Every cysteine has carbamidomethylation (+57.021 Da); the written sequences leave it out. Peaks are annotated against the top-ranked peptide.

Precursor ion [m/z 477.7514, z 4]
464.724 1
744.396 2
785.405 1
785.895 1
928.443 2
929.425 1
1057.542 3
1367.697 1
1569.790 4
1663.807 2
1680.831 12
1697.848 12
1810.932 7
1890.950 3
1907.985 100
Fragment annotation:
| m/z | ion |
|---|---|
| 464.724 | y(7)++ |
| 785.405 | y(12)++ |
| 928.443 | y(7) |
| 1569.790 | y(12) |
| 1680.831 | y(13)-NH3 |
| 1697.848 | y(13) |
| 1810.932 | y(14) |
| 1907.985 | precursor |
Best hit: PIQGQQK(lac)KPFGEHWR
Chance of being right: 0.20
Other contenders: PIQGQQKK(lac)PFGEHWR, 0.15; none of these, 0.65
The fragments leave the site open.

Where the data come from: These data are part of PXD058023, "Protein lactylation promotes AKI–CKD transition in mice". Sample source (organism): Mus musculus. Recorded for this sample: material: kidney. Protein cleavage by trypsin. Mass spectrometer: timsTOF Pro. Fragment peaks have been charge-reduced to 1+ wherever their charge could be determined.